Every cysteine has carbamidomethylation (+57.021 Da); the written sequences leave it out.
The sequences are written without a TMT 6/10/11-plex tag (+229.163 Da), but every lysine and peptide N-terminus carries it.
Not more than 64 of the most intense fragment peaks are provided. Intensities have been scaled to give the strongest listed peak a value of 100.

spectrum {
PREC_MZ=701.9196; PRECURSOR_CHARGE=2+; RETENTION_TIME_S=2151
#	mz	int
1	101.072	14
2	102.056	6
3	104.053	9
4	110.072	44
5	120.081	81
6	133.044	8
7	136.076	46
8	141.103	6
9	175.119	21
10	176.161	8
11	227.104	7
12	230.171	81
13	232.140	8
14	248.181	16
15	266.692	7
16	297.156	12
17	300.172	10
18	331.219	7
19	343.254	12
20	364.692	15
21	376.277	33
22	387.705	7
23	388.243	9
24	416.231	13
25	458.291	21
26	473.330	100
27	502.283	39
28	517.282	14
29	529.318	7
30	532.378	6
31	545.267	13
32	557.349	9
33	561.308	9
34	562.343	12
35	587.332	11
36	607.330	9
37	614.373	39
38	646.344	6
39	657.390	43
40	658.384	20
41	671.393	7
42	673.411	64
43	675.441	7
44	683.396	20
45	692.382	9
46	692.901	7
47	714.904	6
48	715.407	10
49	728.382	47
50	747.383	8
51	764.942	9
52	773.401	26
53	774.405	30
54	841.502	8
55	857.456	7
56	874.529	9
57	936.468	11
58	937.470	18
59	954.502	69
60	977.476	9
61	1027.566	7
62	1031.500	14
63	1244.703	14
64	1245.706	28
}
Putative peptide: GELGAALGEK (probable, 90%)
Elemental formula: C56[13C]8H109N13[15N]2O19
Calculated mass: 1401.8233 Da
Precursor error: +0.9 ppm
Matched intensity: 14%
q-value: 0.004
Residues whose order the peaks leave open: G1-E2, G4-L7, G8-E9
Ion assignments: imm E at 102.056, whole tag at 230.171, y1 at 376.277, a2 at 388.243, b2 at 416.231, b3 at 529.318, y3 at 562.343, b7 at 841.502, y7 at 874.529, b9 at 1027.566

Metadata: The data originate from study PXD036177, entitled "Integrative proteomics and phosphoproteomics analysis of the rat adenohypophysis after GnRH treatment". Organism: Rattus norvegicus. For digestion, trypsin was used. Mass spectrometer: Q Exactive HF. Fragmentation method: HCD.